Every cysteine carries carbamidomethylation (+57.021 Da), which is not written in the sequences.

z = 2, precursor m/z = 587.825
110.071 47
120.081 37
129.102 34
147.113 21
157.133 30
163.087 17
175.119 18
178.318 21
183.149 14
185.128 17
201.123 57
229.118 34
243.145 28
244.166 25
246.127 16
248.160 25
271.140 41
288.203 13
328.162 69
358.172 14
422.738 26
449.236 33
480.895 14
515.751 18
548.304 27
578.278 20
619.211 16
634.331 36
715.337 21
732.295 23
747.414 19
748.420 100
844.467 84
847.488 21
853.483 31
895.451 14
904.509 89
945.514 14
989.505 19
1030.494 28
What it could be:
1. (+43.01)-GGLGVSIVSTNK (good)
Formula: C49H87N15O18
Calculated mass: 1173.6354 Da
Explained intensity: 38%
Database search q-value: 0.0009
Neutral mass: 1173.635 Da
Fragment ions: y1-18 129.102, y1 147.113, a3 243.145, b3 271.140, b4 328.162, y4 449.236, y5 548.304, y7 748.420, y8 847.488, y9 904.509

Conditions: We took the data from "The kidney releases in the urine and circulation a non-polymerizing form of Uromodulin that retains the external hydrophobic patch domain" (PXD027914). Experimental condition: organism: Homo sapiens; method: Orbitrap Fusion Lumos, trypsin digest, EThcD. Peptides were produced with trypsin as the protease. Fragmented using HCD.